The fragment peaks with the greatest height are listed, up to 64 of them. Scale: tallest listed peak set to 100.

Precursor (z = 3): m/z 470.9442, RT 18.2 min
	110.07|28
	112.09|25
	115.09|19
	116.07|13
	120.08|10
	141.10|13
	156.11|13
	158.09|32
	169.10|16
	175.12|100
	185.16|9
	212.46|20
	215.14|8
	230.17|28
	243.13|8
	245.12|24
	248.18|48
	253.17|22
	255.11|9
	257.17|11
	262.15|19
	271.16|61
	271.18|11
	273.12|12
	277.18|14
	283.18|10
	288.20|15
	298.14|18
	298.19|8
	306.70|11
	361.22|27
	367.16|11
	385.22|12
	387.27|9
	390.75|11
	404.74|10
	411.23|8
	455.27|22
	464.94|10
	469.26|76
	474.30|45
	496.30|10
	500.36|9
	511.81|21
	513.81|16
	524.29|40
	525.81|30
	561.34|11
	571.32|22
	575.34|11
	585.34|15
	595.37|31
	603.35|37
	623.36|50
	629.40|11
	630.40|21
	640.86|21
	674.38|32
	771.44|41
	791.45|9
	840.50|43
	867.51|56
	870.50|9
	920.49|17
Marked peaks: 175.12 = y1; 469.26 = b8++; 271.16 = b4++; 623.36 = b5-NH3; 474.30 = y4; 771.44 = y7; 524.29 = b4-NH3; 603.35 = y5; 674.38 = y6; 158.09 = y1-NH3; 525.81 = b9++; 361.22 = y3; 112.09 = imm(R-NH3); 245.12 = y2-NH3; 571.32 = y10++; 253.17 = b2-NH3; 640.86 = y11-NH3++; 262.15 = y2; 298.14 = internal-PAE; 920.49 = b8-NH3; 169.10 = internal-PA; 513.81 = y9++; 585.34 = y5-H2O; 141.10 = internal-PA-CO; 385.22 = b3; 575.34 = b10++; 464.94 = parent-H2O+++; 404.74 = b7++; 791.45 = b7-NH3; 870.50 = y8; 215.14 = internal-EL-CO; 411.23 = internal-PAEL; 243.13 = internal-EL
Proposed sequence: IRDRVPAELVSR
How sure: 99%
Next best: nothing close
Calculated monoisotopic mass: 1409.8103 Da | Backbone bonds with an ion: 10 of 11 | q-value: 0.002 | Protein's organism: Synechococcus elongatus

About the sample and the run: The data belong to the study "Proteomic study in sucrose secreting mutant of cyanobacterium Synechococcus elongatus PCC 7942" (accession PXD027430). Source species: Synechococcus elongatus PCC 7942 = FACHB-805. Cleavage enzyme: trypsin. Instrument of acquisition: Q Exactive HF.